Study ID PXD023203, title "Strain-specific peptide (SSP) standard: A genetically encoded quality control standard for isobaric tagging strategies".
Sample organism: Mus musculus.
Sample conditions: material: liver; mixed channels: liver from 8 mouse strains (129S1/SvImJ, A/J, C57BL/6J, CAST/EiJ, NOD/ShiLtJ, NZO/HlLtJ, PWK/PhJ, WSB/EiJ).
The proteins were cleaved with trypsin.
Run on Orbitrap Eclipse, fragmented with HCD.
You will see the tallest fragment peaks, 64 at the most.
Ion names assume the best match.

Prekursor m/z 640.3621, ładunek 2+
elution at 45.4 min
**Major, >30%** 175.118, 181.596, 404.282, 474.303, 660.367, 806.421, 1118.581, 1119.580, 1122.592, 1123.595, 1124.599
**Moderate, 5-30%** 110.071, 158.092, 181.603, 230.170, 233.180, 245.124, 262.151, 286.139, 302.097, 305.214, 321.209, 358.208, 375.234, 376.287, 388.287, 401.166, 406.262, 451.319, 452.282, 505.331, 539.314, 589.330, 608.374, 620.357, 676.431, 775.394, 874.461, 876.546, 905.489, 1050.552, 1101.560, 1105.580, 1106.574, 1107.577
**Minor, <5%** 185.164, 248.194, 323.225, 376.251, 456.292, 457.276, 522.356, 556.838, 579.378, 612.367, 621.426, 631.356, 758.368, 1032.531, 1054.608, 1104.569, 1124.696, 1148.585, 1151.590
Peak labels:
175.118	y1 +R
262.151	y2 +S
375.234	y3 +L
474.303	y4 +V
589.330	y5 +D
660.367	y6 +A
775.394	y7 +D
874.461	y8 +V
406.262	b1 +[+304.2071]-T
505.331	b2 +V
620.357	b3 +D
806.421	b5 +AD
905.489	b6 +V
158.092	y1-NH3
245.124	y2-NH3
358.208	y3-NH3
456.292	y4-H2O
457.276	y4-NH3
758.368	y7-NH3
631.356	precursor-H2O(2+)
286.139	internal VDA
302.097	internal DAD
401.166	internal VDAD
305.214	whole tag
Proposed sequence: [+304.2071]-TVDADVLSR (prob. 0.99)
Bonds covered: 8 of 8
Species: Mus musculus
Measured neutral mass: 1278.710 Da
Order not fixed by the main ion series: none